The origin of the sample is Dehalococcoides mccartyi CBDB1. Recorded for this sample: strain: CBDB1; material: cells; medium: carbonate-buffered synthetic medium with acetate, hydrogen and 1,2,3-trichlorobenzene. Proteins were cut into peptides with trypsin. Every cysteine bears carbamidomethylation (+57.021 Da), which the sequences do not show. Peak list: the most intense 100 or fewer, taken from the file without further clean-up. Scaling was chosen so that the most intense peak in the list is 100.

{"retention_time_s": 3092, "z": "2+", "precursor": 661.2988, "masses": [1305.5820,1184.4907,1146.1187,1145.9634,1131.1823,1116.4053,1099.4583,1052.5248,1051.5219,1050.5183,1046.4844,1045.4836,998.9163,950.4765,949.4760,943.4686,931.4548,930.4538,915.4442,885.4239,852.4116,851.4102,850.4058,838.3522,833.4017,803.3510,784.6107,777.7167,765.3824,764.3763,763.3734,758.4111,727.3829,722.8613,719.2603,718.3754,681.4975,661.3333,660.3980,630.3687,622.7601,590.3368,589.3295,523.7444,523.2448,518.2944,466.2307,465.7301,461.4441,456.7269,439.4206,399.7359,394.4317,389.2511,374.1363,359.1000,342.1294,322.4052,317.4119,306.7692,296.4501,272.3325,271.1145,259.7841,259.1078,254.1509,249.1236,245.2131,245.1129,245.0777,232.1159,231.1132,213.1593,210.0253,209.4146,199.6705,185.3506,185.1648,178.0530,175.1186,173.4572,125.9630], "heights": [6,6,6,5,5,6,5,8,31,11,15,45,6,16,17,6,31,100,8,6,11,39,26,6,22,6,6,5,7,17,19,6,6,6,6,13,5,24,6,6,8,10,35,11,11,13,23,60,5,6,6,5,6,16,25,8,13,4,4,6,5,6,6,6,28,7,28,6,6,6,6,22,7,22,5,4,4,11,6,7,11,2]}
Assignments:
- 930.4538: y8
- 465.7301: y8²⁺
- 1045.4836: y9
- 589.3295: y5
- 931.4548: y8 iso1
- 249.1236: a2
- 259.1078: b2-H2O
- 374.1363: b3-H2O
- 466.2307: y8²⁺ iso1
- 833.4017: y7
- 389.2511: y3
- 1046.4844: y9 iso1
- 518.2944: y4
- 342.1294: int. PDE
- 718.3754: y6
- 523.2448: y9²⁺
- 523.7444: y9²⁺ iso1
- 590.3368: y5 iso1
- 175.1186: y1
- 456.7269: y8-H2O²⁺
- 245.0777: int. DE
Putative peptide: EFDPDEAELTR
Match confidence: 99%
Calculated monoisotopic mass: 1320.5834 Da
Share of listed intensity explained: 48%
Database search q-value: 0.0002
Observed mass: 1320.583 Da
Likely also present: VGITVSPQEYAR (2+, m/z 660.35): y6 763.3734, y7 850.4058, y8 949.4760, y9 1050.5183